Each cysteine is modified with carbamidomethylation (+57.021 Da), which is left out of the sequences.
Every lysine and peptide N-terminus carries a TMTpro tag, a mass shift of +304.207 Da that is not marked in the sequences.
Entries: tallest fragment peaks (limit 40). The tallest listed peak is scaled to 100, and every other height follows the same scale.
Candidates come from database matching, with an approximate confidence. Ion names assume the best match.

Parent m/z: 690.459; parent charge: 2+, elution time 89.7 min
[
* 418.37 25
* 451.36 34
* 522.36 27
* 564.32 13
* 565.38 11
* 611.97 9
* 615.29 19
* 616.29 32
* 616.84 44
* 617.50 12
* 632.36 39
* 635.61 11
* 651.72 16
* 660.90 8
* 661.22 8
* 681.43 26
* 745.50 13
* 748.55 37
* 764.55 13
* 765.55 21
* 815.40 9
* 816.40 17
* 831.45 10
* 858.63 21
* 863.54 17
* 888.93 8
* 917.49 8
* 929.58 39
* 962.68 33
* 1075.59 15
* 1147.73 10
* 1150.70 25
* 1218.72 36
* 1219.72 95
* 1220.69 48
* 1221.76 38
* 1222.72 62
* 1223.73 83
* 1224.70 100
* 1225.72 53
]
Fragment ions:
- 418.37: b(1)
- 451.36: y(1)
- 522.36: y(2)
- 632.36: b(3)
- 635.61: y(3)
- 681.43: parent-H2O^2+
- 745.50: b(4)
- 748.55: y(4)
- 858.63: b(5)
- 863.54: y(5)
- 929.58: b(6)
- 962.68: y(6)
Call: IVDLLAK
Reliability: 0.99
PTMs: only the fixed ones
Chemical formula: C52[13C]14H116N10[15N]4O16
Monoisotopic mass: 1378.9045 Da
Intensity explained: 28%
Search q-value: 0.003
Neutral mass: 1378.903 Da
Order not fixed by the main ion series: none

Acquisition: This sample is of Streptomyces formicae origin. The digestion used trypsin. Precursors were fragmented using CID; instrument: Orbitrap Eclipse. Expect fragment mass errors of up to 0.5 m/z.